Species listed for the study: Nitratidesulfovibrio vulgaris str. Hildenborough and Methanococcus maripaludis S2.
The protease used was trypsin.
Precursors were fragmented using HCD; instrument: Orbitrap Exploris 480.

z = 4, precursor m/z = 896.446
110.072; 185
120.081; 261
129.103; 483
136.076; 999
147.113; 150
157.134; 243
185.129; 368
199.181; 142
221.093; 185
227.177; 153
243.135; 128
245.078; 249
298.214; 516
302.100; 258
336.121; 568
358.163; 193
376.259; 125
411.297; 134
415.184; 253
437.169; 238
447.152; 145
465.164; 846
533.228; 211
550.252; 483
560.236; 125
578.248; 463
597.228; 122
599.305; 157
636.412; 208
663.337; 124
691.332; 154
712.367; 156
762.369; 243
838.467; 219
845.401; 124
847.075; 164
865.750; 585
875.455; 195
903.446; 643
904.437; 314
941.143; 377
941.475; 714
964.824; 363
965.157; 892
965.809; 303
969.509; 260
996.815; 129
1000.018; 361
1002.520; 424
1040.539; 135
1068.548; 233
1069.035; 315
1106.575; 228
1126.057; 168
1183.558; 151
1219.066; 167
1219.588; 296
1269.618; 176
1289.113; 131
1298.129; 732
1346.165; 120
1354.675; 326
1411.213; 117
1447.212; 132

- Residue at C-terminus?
  Lysine [K].

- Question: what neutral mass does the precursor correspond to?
  In daltons, 3581.755, from (m/z − 1.00728) × 4.

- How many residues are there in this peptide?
  Its length is 31 residues.

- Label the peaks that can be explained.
  136.08 immonium Y | 965.16 y25 3+ 13C | 465.16 b4 | 1298.13 y22 2+ | 941.48 y24 3+ 13C | 903.45 y23 3+ | 865.75 y22 3+ | 336.12 b3 | 298.21 int ILA | 129.10 y1-H2O | 550.25 a5 | 578.25 b5 | 1002.52 y26 3+ | 941.14 y24 3+ | 185.13 int LA | 964.82 y25 3+ | 1000.02 y16 2+ | 1354.68 y23 2+ | 120.08 immonium F | 969.51 y8 | 302.10 int GDE | 415.18 int GDEI | 245.08 int DE | 157.13 int LA-CO | 762.37 b7 | 437.17 a4 | 1068.55 y17 2+ | 1106.58 y9 | 838.47 y7 | 636.41 y5 | 875.46 b8 | 358.16 int DEI | 110.07 immonium H | 221.09 b2 | 1269.62 y21 2+ | 1126.06 y18 2+ | 1219.07 y20 2+ | 691.33 b6 | 227.18 int IL | 1183.56 y19 2+ | 147.11 y1 | 447.15 b4-H2O | 199.18 int IL-CO | 411.30 int ILAL | 1289.11 y22-H2O 2+ | 243.14 int EI | 376.26 y3 | 560.24 b5-H2O | 845.40 y13 2+ | 663.34 a6 | 1346.17 y23-NH3 2+ | 1411.21 y24 2+

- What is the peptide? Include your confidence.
  YGDEILALLGTADDHPVLHEMWHMSDLFTKK
How sure: secure, 99%

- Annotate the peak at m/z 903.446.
  m/z 903.446 corresponds to y23 3+, i.e. the last 23 residues (LGTADDHPVLHEMWHMSDLFTKK), charge 3+.